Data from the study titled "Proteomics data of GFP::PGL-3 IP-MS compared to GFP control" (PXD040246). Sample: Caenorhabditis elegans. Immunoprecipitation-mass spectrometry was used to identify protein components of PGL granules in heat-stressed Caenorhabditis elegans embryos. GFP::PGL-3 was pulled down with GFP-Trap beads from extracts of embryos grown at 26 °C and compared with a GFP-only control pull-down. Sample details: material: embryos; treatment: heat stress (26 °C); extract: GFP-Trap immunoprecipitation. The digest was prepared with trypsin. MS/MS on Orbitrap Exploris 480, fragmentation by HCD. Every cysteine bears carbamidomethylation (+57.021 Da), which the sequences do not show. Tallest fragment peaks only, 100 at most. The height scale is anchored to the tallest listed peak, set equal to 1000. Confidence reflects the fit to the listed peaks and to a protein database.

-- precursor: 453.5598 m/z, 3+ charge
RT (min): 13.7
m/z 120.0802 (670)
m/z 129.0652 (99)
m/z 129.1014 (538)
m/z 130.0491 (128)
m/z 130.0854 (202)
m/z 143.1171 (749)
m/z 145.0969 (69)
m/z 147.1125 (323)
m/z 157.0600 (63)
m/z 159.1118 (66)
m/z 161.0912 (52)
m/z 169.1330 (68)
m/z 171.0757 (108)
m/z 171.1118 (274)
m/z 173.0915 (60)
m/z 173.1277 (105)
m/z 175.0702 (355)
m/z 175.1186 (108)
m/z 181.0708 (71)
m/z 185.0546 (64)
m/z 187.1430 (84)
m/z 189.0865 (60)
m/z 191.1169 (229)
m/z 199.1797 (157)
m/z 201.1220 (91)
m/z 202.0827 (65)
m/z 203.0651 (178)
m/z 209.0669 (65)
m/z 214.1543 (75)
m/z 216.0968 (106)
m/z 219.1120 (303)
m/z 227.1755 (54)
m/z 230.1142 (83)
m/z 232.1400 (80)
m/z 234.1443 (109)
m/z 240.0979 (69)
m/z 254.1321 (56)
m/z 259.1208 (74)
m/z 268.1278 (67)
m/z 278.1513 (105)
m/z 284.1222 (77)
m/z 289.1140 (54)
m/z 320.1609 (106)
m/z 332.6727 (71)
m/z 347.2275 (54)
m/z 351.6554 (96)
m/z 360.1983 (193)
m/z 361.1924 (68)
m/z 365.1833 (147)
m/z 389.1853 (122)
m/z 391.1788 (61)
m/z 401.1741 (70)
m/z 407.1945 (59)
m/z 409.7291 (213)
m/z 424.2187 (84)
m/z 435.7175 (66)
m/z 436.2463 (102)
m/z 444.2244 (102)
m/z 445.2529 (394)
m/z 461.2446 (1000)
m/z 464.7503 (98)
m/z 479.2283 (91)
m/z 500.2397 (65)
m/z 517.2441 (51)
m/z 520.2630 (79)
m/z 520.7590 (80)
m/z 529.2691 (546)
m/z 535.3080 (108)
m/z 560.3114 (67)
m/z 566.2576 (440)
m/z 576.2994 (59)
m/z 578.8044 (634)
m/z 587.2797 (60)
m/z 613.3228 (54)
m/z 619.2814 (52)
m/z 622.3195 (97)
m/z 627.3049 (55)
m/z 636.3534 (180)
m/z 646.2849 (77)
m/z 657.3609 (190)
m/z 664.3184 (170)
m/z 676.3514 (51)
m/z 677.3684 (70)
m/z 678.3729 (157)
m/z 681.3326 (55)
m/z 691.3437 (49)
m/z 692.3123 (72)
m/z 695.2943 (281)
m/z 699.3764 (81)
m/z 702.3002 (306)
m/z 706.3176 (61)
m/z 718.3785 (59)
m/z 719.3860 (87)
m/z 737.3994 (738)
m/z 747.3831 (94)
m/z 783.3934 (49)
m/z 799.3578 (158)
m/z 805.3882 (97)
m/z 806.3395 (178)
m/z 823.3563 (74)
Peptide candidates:
* DSVERDPVTQGR, firm, 99%
Elemental formula: C54H91N19O22
Monoisotopic mass: 1357.6586 Da
Mass error: -0.8 ppm
Explained intensity: 31%
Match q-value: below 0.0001
From protein: Myosin motor domain-containing protein (hum-4, Q20456)
Residues: 1737-1748
Stretches of unproven order: none
Assigned peaks:
461.2446,y4
578.8044,y10++
529.2691,y9++
175.0702,a2
702.3002,b6
360.1983,y3
657.3609,y6
203.0651,b2
799.3578,b7
175.1186,y1
444.2244,y4-NH3
464.7503,y8++
622.3195,y11++
351.6554,b6++
232.1400,y2
520.7590,y9-NH3++
520.2630,y9-H2O++
284.1222,b3-H2O
401.1741,int(ERD)
560.3114,y5
500.2397,b9++
185.0546,b2-H2O
391.1788,b7-H2O++
587.2797,b5
613.3228,y11-H2O++